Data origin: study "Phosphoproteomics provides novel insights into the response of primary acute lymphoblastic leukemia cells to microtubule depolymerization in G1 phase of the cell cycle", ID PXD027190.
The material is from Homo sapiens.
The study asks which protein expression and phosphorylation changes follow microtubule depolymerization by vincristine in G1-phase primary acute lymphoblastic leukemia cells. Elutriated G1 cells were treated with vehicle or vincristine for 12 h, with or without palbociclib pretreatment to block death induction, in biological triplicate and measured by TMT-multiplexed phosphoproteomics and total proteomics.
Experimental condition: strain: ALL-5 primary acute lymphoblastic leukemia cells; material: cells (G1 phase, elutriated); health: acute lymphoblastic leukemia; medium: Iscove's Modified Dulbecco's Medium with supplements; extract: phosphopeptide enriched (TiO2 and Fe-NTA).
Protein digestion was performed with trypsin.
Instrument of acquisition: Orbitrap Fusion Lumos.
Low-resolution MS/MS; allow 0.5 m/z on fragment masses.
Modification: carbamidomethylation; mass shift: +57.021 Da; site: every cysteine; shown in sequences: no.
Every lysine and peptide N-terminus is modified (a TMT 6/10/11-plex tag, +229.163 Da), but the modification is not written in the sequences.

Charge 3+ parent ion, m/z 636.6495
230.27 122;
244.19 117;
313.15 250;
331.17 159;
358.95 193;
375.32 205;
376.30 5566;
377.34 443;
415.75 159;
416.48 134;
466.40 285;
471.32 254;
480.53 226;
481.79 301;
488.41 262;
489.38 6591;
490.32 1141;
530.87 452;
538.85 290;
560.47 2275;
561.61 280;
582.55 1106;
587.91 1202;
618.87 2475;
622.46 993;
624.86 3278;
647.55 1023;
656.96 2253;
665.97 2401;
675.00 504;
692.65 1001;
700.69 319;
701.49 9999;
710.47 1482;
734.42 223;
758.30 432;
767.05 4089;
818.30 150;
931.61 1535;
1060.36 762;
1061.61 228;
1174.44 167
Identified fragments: 376.30 is y1, 377.34 is y1+i, 466.40 is b5^2, 471.32 is y2-H2O, 480.53 is y7-H2O^2, 481.79 is b6-H3PO4^2, 489.38 is y2, 490.32 is y2+i, 530.87 is b6^2, 538.85 is b7-H3PO4^2, 560.47 is y3, 561.61 is y3+i, 582.55 is b8-H3PO4^2, 587.91 is b7^2, 622.46 is b8-H2O^2, 647.55 is y4, 665.97 is b9-H2O^2, 675.00 is b9^2, 701.49 is b10-H2O^2, 710.47 is b10^2, 734.42 is y5, 767.05 is b11^2, 818.30 is b4, 931.61 is b5, 1060.36 is b6, 1174.44 is b7
ID: CNS(+79.97)FIENSSALK
Confidence: near certain
Error: +0.1 ppm; Explained intensity: 79%; Bonds covered: 8 of 11; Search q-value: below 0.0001; Protein match: Rho family-interacting cell polarization regulator 2 (RIPOR2, Q9Y4F9); Residues: 35-46; Measured neutral mass: 1906.927 Da; Residues the ladder does not order: C1-F4